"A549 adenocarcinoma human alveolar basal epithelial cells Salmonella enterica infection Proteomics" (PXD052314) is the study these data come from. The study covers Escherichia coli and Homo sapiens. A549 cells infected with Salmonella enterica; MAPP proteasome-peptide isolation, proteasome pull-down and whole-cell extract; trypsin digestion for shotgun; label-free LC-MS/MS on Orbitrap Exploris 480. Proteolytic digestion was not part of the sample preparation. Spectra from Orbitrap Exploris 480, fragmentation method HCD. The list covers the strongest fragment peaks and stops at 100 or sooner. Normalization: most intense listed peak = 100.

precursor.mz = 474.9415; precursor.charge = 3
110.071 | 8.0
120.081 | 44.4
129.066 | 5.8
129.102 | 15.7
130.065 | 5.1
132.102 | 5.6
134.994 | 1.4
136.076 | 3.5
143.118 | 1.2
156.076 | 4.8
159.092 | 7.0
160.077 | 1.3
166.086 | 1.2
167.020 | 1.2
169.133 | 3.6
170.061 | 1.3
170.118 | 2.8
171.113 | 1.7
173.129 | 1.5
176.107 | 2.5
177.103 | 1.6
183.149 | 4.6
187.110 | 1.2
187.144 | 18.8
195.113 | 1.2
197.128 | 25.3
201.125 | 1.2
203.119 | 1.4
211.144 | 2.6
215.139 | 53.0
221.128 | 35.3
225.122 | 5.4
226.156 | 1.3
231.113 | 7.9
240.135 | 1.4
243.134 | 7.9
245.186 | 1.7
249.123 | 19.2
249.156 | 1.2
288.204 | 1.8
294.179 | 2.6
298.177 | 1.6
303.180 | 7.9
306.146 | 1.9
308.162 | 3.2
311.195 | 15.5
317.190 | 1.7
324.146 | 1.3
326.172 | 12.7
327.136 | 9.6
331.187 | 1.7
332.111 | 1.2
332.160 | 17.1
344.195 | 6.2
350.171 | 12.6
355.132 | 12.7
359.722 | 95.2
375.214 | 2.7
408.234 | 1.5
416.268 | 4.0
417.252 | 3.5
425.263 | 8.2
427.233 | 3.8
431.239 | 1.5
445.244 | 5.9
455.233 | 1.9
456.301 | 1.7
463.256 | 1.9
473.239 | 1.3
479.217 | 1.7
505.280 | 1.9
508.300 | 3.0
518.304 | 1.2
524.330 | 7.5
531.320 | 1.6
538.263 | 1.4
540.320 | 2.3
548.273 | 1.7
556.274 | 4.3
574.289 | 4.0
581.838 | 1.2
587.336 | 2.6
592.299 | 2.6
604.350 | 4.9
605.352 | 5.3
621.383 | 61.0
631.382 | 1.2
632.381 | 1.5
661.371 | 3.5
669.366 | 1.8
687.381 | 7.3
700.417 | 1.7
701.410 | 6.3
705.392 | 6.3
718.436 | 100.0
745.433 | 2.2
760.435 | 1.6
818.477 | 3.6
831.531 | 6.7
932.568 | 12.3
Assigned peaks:
m/z 132.102: y1 +L
m/z 288.204: y2 +R
m/z 425.263: y3 +H
m/z 524.330: y4 +V
m/z 621.383: y5 +P
m/z 311.195: y5²⁺
m/z 718.436: y6 +P
m/z 359.722: y6²⁺
m/z 416.268: y7²⁺ +L
m/z 932.568: y8 +T
m/z 540.320: y9²⁺ +F
m/z 243.134: b2 +EI
m/z 592.299: b5 +TFT
m/z 408.234: y3-NH3
m/z 604.350: y5-NH3
m/z 701.410: y6-NH3
m/z 531.320: y9-H2O²⁺
m/z 581.838: y10-H2O²⁺
m/z 225.122: b2-H2O
m/z 326.172: b3-H2O
m/z 473.239: b4-H2O
m/z 574.289: b5-H2O
m/z 215.139: a2
m/z 169.133: internal-PV-CO
m/z 183.149: internal-LP-CO
m/z 195.113: internal-PP
m/z 197.128: internal-PV
m/z 211.144: internal-LP
m/z 221.128: internal-TF-CO
m/z 231.113: internal-TF-H2O
m/z 249.123: internal-TF
m/z 294.179: internal-PPV
m/z 332.160: internal-TFT-H2O
m/z 350.171: internal-TFT
m/z 431.239: internal-PPVH
m/z 463.256: internal-ITFT
m/z 110.071: imm(H)
m/z 120.081: imm(F)
Rank 1: EITFTLPPVHRL
Match probability: 99%
Molecular formula: C67H107N17O17; Bonds covered: 10 of 11; Protein: Adipose-secreted signaling protein (ADISSP, Q9GZN8); Neutral mass: 1421.803 Da; Order not shown by the fragments: E1-I2